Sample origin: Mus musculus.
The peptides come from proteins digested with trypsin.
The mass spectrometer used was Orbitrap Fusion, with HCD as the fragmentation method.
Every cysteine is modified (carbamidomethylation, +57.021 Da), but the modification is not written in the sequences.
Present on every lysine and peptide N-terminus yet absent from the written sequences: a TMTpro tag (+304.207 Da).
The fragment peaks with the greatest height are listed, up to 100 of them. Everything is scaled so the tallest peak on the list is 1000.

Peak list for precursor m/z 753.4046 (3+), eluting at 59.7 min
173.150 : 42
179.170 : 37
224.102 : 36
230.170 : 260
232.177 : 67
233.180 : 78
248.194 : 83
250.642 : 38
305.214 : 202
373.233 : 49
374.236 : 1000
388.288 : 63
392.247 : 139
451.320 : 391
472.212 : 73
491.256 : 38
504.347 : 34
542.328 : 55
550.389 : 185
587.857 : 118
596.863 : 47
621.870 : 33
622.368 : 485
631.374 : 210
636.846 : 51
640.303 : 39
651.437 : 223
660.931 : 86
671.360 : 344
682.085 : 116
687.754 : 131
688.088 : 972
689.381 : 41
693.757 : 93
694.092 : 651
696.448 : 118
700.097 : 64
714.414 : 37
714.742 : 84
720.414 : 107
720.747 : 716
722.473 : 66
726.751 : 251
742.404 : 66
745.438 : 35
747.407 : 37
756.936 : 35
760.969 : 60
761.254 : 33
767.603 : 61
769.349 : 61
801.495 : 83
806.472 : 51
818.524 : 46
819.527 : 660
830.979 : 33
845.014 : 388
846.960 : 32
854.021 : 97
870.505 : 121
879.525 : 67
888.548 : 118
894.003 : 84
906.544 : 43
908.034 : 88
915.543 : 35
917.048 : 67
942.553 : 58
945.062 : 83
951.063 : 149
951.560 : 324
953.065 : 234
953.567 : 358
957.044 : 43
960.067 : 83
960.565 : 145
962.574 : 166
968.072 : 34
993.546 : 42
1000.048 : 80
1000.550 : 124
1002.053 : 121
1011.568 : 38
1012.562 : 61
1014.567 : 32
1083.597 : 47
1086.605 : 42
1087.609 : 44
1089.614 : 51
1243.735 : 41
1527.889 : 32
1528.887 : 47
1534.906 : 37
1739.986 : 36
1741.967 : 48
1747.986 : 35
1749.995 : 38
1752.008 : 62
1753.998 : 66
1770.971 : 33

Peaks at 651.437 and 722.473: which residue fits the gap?
With a residue mass of 71.037, alanine (A) matches the gap of 71.036.

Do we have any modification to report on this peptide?
Yes; phosphorylation on S1 and phosphorylation on S7.

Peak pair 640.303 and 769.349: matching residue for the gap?
Gap: 129.046 | Match: glutamate (E) | Residue mass: 129.043

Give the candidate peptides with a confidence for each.
S[+79.9663]PAEAKS[+79.9663]PATVK
Est. probability: 99%

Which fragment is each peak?
305.21 [cleaved tag] | 451.32 [y1] | 472.21 [b1] | 542.33 [b3-98] | 550.39 [y2] | 587.86 [b6-98^2] | 636.85 [b6^2] | 640.30 [b3] | 651.44 [y3] | 660.93 [y7-98^2] | 696.45 [y8-98^2] | 720.75 [precursor-98^3] | 722.47 [y4] | 742.40 [b5-98] | 745.44 [y8^2] | 747.41 [precursor-18^3] | 760.97 [y9-98^2] | 769.35 [b4] | 819.53 [y5] | 845.01 [y11-98^2] | 888.55 [y6-98] | 894.00 [y11^2]

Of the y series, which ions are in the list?
y1, y2, y3, y4, y5, y8 and y11.